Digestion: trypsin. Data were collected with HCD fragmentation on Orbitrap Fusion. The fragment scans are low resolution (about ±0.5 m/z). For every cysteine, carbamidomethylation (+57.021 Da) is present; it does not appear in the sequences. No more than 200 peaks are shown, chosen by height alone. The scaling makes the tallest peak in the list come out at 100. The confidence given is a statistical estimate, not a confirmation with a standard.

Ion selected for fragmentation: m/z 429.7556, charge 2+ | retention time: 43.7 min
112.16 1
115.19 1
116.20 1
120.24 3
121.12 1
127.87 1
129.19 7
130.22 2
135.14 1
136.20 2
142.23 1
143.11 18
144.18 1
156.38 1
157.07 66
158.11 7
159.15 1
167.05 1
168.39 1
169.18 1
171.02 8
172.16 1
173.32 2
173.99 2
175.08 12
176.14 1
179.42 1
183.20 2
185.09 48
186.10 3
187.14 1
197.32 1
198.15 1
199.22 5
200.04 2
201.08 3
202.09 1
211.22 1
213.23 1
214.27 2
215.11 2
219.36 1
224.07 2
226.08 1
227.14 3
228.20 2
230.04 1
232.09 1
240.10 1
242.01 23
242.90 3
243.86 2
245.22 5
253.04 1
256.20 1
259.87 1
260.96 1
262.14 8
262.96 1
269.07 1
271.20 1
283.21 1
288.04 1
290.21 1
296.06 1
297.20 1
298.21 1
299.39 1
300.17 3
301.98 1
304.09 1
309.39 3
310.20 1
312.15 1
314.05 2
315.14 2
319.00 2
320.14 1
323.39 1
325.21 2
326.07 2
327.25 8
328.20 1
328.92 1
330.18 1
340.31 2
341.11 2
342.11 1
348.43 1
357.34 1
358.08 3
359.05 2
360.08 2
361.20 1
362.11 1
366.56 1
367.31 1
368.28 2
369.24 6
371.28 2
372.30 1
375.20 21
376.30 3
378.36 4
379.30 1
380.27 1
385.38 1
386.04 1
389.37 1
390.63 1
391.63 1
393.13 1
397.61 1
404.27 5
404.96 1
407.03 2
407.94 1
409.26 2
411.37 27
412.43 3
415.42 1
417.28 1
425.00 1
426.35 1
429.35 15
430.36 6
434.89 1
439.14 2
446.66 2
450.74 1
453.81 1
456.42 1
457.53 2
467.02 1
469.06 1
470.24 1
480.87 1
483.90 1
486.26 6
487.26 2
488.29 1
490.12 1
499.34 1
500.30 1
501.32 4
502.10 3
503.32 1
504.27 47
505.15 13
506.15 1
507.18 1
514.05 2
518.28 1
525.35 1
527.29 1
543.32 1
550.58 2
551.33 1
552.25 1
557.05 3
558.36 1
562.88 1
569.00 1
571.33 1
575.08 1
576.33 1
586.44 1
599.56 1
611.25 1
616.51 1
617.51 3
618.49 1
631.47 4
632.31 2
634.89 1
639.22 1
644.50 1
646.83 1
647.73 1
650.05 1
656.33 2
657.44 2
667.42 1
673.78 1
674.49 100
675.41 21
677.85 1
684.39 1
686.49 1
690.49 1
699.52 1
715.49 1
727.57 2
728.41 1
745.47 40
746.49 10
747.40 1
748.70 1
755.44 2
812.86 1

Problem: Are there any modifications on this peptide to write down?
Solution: No, there is none to report.

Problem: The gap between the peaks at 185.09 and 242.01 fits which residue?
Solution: Gap 56.92: glycine (G), residue mass 57.02.

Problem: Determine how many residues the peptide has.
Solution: The peptide is 8 residues long.

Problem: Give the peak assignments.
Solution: 157.07 [a2], 175.08 [y1], 185.09 [b2], 242.01 [b3], 262.14 [y2], 327.25 [a4], 375.20 [y3], 376.30 [y3 isotope], 486.26 [y4-H2O], 487.26 [y4-H2O isotope], 504.27 [y4], 505.15 [y4 isotope], 674.49 [y6], 675.41 [y6 isotope], 745.47 [y7], 746.49 [y7 isotope]

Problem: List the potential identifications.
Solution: LAGIELSR (0.99)

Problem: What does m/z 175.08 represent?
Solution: m/z 175.08 is y1: the last residue (R), charge 1+.